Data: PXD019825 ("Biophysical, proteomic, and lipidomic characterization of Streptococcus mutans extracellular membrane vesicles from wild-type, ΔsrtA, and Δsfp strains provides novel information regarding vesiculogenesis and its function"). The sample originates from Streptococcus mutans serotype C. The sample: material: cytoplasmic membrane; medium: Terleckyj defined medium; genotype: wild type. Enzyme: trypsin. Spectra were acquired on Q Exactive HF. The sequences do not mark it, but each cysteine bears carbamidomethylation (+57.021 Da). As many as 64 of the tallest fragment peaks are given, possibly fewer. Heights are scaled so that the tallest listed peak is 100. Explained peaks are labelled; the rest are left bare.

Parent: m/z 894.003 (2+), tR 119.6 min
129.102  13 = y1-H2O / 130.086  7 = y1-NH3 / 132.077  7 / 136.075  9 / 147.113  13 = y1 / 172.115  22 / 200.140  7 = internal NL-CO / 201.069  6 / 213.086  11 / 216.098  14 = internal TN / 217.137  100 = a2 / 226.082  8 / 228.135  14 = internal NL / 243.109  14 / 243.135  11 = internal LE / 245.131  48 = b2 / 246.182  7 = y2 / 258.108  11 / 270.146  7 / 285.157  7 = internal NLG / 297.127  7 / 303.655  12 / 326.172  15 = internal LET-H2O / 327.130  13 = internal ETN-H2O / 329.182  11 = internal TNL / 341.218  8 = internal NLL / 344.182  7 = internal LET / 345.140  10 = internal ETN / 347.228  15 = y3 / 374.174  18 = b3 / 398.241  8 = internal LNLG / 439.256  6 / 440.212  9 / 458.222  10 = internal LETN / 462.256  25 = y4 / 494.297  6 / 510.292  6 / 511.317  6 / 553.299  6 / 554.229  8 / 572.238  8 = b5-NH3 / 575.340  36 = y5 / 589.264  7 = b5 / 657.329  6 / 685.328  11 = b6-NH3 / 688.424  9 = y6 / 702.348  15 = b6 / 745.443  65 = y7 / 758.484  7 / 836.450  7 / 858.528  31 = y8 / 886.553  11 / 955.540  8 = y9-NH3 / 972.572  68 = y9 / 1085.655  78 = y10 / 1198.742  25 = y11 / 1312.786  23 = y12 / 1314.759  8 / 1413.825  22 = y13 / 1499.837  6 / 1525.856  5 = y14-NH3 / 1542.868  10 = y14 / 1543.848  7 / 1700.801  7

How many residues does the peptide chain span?
Residues: 16.

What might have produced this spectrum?
MLETNLLNLGILDTVK - 0.99

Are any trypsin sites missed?
Zero.

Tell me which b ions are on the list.
b2, b3, b5 and b6.